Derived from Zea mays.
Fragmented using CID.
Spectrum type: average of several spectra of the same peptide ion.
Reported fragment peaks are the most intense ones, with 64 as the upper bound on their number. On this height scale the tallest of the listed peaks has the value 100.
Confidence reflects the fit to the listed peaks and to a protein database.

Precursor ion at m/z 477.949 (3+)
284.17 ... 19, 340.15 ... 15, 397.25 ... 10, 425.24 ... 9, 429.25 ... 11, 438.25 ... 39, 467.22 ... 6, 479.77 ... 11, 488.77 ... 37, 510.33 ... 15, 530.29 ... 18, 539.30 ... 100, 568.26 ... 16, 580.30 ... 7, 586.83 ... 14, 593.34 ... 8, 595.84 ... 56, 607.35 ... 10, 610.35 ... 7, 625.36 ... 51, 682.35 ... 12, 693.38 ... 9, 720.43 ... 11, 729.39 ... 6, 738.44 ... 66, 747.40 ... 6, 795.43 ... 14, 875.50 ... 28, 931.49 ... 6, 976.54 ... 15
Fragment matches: 284.17 -> y2 +HK; 397.25 -> y3 +L; 510.33 -> y4 +I; 625.36 -> y5 +D; 738.44 -> y6 +I; 875.50 -> y7 +H; 438.25 -> y7²⁺; 976.54 -> y8 +T; 488.77 -> y8²⁺; 539.30 -> y9²⁺ +T; 595.84 -> y10²⁺ +I; 607.35 -> y5-H2O; 720.43 -> y6-H2O; 429.25 -> y7-H2O²⁺; 479.77 -> y8-H2O²⁺; 530.29 -> y9-H2O²⁺; 586.83 -> y10-H2O²⁺; 340.15 -> internal TTH; 467.22 -> internal THID
Best candidate: QIITTHIDILHK (high)
PTMs: none
Share of listed intensity explained: 84%